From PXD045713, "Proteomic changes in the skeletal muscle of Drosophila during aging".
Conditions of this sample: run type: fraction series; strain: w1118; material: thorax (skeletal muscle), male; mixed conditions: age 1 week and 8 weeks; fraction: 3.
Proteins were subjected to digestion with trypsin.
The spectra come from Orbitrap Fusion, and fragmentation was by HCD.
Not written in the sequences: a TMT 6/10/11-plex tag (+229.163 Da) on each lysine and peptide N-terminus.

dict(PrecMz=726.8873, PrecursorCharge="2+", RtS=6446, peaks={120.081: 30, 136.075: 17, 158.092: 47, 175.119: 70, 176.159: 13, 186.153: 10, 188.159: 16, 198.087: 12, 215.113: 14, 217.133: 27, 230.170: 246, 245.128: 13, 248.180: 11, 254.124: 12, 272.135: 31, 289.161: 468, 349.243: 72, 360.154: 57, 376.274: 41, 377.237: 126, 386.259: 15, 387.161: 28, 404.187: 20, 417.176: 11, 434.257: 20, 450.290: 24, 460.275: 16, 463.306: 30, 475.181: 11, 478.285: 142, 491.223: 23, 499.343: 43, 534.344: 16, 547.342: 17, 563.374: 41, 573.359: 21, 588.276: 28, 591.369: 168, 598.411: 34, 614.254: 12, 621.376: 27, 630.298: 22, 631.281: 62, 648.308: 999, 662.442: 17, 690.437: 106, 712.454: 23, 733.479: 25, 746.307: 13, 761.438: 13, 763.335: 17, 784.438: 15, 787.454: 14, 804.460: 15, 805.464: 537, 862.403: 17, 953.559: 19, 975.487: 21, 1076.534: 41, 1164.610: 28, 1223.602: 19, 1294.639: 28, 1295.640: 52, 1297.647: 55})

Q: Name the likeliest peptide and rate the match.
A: FTLVDPFDGGR, very strong, 99%

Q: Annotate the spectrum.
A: 120.081 = imm. F, 158.092 = y1-17, 175.119 = y1, 215.113 = y2-17, 217.133 = int PF-28, 230.170 = cleaved tag, 245.128 = int PF, 272.135 = y3-17, 289.161 = y3, 349.243 = a1, 360.154 = int DPF, 377.237 = b1, 387.161 = y4-17, 404.187 = y4, 417.176 = int PFDG, 450.290 = a2, 460.275 = b2-18, 475.181 = int DPFD, 478.285 = b2, 563.374 = a3, 573.359 = b3-18, 591.369 = b3, 630.298 = y6-18, 631.281 = y6-17, 648.308 = y6, 662.442 = a4, 690.437 = b4, 746.307 = y7-17, 763.335 = y7, 787.454 = b5-18, 805.464 = b5, 862.403 = y8, 975.487 = y9, 1076.534 = y10, 1164.610 = b8

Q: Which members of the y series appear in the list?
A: y1, y3, y4, y6, y7, y8, y9 and y10.